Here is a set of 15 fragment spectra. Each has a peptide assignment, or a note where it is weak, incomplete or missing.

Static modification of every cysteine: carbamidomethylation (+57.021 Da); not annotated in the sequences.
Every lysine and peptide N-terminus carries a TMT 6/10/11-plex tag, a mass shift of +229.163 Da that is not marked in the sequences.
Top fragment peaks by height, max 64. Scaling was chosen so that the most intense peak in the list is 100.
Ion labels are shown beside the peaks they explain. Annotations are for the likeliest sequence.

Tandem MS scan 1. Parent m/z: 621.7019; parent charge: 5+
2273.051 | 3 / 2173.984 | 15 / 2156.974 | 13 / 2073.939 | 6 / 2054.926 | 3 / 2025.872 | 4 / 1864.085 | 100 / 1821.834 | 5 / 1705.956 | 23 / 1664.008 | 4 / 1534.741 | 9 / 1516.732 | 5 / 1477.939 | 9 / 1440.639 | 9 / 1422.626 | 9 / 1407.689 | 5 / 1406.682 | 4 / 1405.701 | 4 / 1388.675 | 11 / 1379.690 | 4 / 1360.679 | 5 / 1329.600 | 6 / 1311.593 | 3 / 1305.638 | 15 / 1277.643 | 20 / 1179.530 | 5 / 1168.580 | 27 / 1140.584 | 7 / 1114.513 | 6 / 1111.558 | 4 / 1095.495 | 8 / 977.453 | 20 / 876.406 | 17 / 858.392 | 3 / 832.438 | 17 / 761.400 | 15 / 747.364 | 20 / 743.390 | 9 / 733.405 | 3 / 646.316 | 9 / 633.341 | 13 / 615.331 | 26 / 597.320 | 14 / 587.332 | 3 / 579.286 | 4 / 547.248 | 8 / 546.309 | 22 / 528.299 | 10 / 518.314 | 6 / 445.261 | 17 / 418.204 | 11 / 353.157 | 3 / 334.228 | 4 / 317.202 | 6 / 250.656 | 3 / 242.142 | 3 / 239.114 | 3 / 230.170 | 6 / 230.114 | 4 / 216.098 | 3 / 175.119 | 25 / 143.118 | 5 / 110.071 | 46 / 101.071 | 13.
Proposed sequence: no reliable match

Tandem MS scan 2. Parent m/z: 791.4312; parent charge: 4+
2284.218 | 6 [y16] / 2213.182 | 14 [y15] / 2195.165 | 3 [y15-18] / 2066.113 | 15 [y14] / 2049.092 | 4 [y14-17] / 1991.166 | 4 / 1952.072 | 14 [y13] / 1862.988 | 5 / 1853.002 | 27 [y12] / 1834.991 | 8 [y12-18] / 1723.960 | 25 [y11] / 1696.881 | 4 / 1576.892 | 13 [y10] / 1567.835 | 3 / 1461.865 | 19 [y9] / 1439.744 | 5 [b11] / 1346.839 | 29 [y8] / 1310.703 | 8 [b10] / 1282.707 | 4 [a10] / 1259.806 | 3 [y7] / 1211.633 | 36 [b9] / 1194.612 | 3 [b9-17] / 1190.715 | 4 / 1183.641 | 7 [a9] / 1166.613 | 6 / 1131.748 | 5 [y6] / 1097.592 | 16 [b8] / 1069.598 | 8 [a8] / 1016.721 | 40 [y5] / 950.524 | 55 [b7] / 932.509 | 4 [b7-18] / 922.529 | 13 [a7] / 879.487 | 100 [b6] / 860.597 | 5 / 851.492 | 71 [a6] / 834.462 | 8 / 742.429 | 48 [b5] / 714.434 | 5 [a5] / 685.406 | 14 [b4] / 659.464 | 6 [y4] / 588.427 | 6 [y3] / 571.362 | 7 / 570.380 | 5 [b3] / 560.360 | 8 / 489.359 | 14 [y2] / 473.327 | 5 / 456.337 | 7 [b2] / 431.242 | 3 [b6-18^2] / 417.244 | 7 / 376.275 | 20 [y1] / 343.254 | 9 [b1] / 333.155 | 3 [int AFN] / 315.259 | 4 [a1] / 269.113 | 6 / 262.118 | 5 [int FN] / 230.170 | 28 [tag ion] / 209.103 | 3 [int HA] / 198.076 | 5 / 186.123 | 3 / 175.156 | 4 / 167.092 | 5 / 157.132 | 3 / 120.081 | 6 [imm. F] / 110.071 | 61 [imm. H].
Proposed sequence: ILNN[+0.9840]GHAFNVEFDDSQDKAVLK
Probability: 0.85
Runners-up: ILN[+0.9840]NGHAFNVEFDDSQDKAVLK 0.10
Chemical formula: C133[13C]12H227N32[15N]3O43
Cleavages seen: 21 of 21
From protein: Carbonic anhydrase 2 (CA2, P00918)
Protein positions: 59-80

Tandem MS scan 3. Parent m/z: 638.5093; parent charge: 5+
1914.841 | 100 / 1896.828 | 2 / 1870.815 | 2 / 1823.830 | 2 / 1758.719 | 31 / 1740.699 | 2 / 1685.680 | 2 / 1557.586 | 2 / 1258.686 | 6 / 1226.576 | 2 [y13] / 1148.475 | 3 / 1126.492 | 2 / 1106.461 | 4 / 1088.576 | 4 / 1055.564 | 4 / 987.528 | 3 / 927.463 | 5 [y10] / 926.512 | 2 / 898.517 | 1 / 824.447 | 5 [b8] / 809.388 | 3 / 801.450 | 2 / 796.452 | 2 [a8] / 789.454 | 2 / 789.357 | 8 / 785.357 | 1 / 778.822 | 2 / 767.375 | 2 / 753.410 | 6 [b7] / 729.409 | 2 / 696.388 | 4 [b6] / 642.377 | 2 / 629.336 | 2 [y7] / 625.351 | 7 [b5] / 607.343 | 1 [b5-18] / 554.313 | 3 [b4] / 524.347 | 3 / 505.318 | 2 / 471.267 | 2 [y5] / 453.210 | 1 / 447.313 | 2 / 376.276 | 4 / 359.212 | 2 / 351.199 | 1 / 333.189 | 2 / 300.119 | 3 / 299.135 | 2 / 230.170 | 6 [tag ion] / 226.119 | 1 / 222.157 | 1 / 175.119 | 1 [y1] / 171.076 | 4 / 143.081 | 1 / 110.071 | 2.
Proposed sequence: GPP[+15.9949]GAAGAP[+15.9949]GPQGFQGPAGEP[+15.9949]GEP[+15.9949]GQTGPAGAR
Probability: 0.30

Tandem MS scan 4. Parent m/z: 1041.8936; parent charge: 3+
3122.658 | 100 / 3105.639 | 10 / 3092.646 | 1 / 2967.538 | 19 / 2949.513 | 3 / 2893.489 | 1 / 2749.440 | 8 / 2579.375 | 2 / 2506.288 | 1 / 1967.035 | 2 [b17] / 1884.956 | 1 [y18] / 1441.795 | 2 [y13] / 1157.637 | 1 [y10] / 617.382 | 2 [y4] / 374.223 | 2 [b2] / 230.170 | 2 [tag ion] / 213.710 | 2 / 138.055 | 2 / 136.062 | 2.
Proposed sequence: GSP[+15.9949]GPAGP[+15.9949]KGSP[+15.9949]GEAGRP[+15.9949]GEAGLP[+15.9949]GAK
Probability: 0.20
Runners-up: GSP[+15.9949]GP[+15.9949]AGPKGSP[+15.9949]GEAGRP[+15.9949]GEAGLP[+15.9949]GAK 0.20

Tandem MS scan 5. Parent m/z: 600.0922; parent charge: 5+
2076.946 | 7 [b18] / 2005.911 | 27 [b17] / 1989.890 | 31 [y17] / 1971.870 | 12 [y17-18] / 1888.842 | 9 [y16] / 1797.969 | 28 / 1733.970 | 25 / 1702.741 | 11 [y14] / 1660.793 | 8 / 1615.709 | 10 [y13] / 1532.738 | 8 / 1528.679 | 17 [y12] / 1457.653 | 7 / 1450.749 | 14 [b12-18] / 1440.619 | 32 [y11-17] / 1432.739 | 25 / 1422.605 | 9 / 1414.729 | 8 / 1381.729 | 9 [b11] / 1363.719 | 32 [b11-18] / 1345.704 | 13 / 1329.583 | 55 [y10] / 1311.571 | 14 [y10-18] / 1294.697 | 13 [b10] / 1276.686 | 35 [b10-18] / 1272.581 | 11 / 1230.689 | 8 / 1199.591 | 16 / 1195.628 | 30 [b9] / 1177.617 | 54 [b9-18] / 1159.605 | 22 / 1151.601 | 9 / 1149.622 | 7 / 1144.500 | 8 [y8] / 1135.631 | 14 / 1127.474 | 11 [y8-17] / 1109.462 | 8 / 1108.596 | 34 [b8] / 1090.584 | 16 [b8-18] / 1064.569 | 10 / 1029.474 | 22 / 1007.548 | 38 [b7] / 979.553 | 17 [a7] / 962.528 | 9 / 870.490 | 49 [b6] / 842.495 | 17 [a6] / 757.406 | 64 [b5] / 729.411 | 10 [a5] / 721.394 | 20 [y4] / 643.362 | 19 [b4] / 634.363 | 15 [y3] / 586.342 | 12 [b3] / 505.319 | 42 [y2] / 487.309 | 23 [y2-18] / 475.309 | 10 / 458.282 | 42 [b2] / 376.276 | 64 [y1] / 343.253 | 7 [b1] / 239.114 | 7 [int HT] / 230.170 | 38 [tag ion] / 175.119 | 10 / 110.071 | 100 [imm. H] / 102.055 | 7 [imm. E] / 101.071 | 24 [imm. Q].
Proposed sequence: LDQGNLHTSVSSAQGQDAAQSEEK and a calcium ion in place of two protons (+37.947 Da), position not fixed by the fragments
Probability: 0.90
From protein: Cornulin (CRNN, Q9UBG3)
Protein positions: 455-478

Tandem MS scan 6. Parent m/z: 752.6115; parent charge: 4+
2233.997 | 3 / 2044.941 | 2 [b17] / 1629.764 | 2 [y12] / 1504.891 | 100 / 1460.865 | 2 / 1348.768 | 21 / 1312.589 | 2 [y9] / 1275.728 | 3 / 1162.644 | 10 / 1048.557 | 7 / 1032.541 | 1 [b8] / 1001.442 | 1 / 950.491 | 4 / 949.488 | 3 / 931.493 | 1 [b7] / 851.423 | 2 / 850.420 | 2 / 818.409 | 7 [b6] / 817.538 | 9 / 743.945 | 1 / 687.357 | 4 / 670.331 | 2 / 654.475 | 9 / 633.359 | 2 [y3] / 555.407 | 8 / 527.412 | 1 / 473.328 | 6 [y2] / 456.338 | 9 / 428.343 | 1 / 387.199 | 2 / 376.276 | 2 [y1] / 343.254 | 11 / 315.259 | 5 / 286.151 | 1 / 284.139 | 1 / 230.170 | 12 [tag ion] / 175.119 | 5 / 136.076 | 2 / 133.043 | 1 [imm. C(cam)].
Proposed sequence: SLSEGDITCSVGFIPVDGCICPK and a calcium ion in place of two protons (+37.947 Da), position not fixed by the fragments
Probability: 0.40

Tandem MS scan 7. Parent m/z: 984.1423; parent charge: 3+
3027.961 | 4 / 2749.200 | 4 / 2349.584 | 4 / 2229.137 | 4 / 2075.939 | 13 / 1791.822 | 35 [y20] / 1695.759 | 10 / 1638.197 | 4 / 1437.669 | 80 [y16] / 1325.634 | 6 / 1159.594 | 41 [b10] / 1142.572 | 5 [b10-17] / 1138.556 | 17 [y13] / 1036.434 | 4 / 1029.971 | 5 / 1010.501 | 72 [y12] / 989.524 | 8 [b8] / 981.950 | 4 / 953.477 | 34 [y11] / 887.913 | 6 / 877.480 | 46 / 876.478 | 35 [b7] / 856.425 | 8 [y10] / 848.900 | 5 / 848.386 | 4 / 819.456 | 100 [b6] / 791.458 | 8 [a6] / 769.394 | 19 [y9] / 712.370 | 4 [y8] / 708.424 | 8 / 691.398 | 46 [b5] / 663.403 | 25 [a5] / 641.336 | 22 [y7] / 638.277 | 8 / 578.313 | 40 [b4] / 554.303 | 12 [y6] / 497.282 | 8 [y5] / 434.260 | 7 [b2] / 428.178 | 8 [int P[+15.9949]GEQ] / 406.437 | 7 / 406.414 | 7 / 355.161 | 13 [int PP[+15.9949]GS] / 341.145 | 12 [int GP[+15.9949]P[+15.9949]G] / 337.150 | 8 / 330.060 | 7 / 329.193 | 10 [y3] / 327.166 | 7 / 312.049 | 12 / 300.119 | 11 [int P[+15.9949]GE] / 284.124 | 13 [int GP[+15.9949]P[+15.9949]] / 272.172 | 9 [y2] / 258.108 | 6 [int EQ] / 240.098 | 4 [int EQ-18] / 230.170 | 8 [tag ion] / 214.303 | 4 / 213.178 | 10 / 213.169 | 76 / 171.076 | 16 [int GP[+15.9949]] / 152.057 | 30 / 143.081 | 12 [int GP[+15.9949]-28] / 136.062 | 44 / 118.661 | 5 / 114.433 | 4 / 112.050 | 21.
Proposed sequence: GFSGLQGP[+15.9949]P[+15.9949]GPP[+15.9949]GSP[+15.9949]GEQGPSGASGPAGPR
Probability: 0.70

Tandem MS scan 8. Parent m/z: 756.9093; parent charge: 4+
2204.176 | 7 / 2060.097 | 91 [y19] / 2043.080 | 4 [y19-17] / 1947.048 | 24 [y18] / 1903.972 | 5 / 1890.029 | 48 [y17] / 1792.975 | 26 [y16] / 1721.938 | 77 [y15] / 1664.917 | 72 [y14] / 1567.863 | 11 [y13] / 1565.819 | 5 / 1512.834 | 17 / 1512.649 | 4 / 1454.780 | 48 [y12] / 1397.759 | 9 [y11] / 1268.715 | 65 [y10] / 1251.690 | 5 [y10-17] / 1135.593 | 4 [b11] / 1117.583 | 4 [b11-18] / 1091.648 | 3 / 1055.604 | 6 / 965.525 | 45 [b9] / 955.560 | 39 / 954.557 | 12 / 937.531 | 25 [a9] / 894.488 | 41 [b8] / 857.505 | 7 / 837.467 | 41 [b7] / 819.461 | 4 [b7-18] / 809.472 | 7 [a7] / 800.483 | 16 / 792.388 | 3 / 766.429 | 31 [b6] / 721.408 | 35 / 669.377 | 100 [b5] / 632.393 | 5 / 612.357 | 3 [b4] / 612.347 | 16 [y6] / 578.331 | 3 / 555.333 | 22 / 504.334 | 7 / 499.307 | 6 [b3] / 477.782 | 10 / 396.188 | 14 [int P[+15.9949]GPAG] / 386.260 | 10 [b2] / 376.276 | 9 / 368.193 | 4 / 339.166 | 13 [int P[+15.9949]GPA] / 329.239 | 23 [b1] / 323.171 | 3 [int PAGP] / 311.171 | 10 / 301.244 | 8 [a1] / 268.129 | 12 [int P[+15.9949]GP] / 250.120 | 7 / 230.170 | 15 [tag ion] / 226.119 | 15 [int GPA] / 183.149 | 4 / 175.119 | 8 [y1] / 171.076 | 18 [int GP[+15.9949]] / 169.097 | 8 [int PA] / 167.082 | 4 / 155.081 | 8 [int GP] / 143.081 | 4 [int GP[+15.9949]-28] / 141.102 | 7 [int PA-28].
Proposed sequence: VGP[+15.9949]P[+15.9949]GPAGAP[+15.9949]GPAGPLGEP[+15.9949]GKEGPP[+15.9949]GLR
Probability: 0.70

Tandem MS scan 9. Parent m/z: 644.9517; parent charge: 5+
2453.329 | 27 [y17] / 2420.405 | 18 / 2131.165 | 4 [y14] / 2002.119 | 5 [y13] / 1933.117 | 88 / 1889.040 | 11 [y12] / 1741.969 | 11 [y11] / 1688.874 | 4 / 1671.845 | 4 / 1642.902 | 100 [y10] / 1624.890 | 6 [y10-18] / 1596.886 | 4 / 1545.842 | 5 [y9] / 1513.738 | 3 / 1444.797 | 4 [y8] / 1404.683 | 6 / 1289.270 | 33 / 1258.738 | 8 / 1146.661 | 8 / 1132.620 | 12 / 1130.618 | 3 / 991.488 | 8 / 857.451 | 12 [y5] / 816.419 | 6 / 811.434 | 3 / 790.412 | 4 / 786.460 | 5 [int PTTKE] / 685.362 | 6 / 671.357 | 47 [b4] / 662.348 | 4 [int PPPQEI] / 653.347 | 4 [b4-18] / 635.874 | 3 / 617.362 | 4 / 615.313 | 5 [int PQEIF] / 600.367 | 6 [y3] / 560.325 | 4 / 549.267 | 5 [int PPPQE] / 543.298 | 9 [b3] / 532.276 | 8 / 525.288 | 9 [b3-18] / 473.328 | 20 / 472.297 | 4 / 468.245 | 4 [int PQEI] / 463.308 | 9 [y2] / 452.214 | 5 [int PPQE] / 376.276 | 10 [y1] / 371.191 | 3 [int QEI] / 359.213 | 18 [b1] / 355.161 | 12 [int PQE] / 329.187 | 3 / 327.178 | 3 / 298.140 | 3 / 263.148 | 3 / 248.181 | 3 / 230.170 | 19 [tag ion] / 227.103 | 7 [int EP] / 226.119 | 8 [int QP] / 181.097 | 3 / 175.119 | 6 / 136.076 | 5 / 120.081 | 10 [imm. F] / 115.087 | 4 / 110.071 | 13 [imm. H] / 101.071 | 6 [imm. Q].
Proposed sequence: Q[+0.9840]PSQPPPQEIFVPTTKEPCHSK
Probability: 0.99
Chemical formula: C136[13C]12H233N32[15N]3O42S
Cleavages seen: 15 of 21
From protein: Small proline-rich protein 3 (SPRR3, Q9UBC9)
Protein positions: 23-44

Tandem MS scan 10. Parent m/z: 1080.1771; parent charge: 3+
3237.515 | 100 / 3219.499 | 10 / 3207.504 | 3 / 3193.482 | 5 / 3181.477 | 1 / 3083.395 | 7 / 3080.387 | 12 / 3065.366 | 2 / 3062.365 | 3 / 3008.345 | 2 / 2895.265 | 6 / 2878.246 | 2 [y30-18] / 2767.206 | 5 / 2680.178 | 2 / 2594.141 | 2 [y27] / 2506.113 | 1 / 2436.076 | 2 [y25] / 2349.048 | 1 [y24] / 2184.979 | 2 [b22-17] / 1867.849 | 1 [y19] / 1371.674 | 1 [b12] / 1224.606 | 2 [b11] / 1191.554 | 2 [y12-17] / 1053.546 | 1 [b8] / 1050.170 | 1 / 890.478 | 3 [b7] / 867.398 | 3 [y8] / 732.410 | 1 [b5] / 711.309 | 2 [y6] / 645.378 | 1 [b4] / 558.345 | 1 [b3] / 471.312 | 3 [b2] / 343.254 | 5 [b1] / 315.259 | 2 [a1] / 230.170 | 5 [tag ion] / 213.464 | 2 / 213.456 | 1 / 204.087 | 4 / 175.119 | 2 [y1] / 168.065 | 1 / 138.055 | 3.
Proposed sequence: LQSSSASYGGGFGGGSCQLGGGR[+14.0157]GVSTCSTR
Probability: 0.35

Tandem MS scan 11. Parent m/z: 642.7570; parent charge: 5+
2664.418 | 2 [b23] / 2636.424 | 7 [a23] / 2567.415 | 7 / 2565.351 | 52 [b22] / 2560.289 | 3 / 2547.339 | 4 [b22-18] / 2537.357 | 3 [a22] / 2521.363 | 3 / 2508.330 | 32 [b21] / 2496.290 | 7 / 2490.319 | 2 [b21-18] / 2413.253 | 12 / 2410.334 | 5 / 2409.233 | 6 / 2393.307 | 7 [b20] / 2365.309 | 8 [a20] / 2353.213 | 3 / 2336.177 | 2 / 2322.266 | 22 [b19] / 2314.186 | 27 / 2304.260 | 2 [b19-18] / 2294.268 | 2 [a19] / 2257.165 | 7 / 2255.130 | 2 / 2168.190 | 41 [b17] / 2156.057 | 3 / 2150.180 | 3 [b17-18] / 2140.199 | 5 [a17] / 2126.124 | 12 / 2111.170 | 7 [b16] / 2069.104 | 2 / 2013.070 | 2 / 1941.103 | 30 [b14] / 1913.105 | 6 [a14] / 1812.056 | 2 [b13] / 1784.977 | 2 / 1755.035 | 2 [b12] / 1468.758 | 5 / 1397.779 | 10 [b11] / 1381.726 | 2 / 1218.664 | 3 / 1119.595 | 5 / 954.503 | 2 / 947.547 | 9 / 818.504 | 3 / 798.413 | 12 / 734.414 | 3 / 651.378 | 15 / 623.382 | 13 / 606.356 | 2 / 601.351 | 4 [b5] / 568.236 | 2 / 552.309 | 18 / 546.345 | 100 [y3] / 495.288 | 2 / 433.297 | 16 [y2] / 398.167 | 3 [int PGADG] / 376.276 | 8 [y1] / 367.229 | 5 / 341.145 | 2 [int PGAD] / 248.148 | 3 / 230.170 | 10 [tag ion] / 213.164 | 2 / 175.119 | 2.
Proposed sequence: GGLGSP[+15.9949]GPKGDKGEP[+15.9949]GGPGADGVP[+15.9949]GK
Probability: 0.60
Runners-up: GGLGSP[+15.9949]GPKGDKGEPGGP[+15.9949]GADGVP[+15.9949]GK 0.05

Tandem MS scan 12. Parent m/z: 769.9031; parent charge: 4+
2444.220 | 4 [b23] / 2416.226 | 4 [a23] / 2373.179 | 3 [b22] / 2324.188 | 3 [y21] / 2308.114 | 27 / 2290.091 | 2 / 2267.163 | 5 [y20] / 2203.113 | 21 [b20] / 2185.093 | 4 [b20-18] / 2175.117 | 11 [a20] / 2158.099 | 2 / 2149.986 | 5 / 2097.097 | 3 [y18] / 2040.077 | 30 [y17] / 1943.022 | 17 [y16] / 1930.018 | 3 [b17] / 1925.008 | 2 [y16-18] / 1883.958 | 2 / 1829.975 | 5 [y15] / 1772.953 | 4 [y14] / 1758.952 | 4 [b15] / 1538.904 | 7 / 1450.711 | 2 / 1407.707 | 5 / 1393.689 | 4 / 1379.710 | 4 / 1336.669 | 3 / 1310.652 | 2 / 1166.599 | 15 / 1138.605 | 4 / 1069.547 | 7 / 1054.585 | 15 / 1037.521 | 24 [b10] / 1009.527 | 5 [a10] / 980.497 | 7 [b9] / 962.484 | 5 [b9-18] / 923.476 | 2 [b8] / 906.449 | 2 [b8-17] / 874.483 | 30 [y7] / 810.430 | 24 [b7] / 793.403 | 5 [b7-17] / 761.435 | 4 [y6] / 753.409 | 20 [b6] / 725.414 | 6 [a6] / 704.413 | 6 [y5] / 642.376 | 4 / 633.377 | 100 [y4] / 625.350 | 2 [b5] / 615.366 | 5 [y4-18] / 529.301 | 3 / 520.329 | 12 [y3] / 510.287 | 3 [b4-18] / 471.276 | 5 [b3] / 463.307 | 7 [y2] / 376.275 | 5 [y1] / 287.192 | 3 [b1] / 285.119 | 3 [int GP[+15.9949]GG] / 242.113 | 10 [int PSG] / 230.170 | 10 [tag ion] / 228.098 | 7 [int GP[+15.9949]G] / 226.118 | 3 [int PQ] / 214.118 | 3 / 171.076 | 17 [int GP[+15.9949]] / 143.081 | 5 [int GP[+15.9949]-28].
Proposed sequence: GPSGPQGP[+15.9949]GGPP[+15.9949]GPKGNSGEP[+15.9949]GAP[+15.9949]GSK
Probability: 0.85
Chemical formula: C122[13C]12H213N34[15N]3O45
Cleavages seen: 20 of 26
From protein: Collagen alpha-1(I) chain (COL1A1, P02452)
Protein positions: 416-442

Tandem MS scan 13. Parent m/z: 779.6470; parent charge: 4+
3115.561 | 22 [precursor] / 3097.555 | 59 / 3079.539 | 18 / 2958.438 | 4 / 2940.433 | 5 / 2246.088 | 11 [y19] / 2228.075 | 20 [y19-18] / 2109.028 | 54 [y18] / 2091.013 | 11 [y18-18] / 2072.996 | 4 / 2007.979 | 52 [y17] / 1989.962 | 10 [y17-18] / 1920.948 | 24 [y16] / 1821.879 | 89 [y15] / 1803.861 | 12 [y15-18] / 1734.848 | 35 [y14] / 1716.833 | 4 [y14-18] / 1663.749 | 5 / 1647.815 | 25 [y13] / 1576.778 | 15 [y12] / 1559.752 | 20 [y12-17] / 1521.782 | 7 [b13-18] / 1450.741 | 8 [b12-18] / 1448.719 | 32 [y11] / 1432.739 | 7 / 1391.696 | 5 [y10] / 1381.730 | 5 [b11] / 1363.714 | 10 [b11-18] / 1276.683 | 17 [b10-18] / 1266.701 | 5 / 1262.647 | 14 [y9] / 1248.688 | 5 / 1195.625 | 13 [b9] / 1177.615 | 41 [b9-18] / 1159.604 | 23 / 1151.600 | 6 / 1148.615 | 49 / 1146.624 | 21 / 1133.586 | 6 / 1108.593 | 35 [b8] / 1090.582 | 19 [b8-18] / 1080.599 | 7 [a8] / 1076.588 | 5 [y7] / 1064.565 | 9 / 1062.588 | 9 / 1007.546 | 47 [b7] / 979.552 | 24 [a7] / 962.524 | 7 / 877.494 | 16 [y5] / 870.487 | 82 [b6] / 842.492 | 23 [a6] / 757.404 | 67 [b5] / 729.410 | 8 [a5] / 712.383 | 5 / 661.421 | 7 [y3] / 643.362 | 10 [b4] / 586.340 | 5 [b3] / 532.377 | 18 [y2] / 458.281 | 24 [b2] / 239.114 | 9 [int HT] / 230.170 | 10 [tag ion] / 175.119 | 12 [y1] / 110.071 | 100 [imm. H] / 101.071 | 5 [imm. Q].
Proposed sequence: LDQGNLHTSVSSAQGQ[+0.9840]DAAQSEEKR
Probability: 0.65
Runners-up: LDQGNLHTSVSSAQGQDAAQ[+0.9840]SEEKR 0.30
From protein: Cornulin (CRNN, Q9UBG3)
Protein positions: 455-479

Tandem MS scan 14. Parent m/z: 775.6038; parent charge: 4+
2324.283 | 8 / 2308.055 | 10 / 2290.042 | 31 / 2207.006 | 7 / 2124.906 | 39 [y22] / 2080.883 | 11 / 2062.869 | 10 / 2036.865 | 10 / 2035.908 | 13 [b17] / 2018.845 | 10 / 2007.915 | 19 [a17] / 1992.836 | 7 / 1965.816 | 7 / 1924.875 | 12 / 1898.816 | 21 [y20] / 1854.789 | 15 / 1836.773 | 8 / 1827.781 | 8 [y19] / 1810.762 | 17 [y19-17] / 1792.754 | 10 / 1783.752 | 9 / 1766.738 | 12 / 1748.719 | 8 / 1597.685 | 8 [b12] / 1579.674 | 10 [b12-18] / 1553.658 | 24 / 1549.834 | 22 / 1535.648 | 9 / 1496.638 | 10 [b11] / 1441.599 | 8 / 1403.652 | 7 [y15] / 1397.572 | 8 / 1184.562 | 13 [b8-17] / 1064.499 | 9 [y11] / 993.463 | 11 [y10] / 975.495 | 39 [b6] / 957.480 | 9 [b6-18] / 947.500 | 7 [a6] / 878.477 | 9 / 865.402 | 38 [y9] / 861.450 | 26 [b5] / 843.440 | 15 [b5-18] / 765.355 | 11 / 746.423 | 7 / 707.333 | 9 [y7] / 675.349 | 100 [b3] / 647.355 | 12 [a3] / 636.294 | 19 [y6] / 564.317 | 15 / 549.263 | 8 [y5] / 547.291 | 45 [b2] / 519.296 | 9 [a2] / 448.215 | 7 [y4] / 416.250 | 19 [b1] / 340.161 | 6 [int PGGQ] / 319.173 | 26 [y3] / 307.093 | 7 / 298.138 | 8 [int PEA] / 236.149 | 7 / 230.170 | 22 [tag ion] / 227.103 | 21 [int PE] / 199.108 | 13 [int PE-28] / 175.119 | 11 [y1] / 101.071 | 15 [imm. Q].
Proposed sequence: WMQVSNPEAGETVPGGQAQTGASTESGR with a calcium ion in place of two protons (+37.947 Da); the site is not settled
Probability: 0.90
From protein: Cornulin (CRNN, Q9UBG3)
Protein positions: 387-414

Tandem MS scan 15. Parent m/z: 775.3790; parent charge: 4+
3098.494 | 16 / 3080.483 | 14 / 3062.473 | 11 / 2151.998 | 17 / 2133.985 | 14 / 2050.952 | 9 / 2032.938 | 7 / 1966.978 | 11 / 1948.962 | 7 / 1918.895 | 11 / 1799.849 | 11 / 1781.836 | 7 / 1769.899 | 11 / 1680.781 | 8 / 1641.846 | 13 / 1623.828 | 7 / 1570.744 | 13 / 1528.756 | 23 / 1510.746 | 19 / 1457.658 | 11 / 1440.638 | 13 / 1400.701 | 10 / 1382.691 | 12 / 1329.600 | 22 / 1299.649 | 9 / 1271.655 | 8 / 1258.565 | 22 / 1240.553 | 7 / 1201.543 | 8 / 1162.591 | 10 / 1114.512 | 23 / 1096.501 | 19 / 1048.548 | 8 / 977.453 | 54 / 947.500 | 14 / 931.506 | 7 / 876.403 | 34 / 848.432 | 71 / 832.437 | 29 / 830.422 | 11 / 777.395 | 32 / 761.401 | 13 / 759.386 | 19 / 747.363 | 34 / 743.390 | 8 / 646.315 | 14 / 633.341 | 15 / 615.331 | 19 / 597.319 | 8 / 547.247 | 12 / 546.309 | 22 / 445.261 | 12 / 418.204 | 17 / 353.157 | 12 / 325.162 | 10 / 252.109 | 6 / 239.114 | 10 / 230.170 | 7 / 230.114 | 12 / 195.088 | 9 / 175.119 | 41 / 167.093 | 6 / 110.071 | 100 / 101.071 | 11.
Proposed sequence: no peptide assigned

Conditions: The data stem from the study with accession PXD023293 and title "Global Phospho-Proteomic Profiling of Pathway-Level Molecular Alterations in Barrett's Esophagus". Taxon: Homo sapiens. The protease used was trypsin. The instrument in this experiment was Q Exactive HF-X. Where isotope peaks gave a fragment's charge, it was converted to its singly charged m/z.